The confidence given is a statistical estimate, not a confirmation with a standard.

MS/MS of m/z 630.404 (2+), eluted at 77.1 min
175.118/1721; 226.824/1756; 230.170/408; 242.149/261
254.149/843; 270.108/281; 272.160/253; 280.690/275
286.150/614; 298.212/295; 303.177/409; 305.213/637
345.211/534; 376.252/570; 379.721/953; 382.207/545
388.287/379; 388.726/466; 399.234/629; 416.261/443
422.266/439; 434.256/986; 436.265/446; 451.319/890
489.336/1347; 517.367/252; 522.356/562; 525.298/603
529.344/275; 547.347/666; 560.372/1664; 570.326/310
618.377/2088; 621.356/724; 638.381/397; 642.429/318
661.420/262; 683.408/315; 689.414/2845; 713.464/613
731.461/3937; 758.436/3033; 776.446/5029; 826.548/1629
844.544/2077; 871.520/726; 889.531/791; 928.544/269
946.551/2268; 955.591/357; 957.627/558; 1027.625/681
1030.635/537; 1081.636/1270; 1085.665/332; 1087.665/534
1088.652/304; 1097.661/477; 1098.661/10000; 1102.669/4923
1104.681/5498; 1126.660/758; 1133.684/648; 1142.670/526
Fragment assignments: 175.118 is y1, 286.150 is y2-NH3, 298.212 is internal IAL, 303.177 is y2, 305.213 is tag ion, 399.234 is y3-NH3, 416.261 is y3, 434.256 is b1, 529.344 is y4, 618.377 is b3, 642.429 is y5, 713.464 is y6, 731.461 is b4, 826.548 is y7, 844.544 is b5, 957.627 is b6
Top hit: (tmtpro)-EIALILQR
Est. probability: 50%
Also possible: (tmtpro)-EIAIILQR (confidence 50%)
These differ only by I and L, which have the same mass.
Neutral mass: 1258.793 Da

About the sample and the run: Proteolytic enzyme: trypsin. These spectra were measured on Orbitrap Fusion Lumos.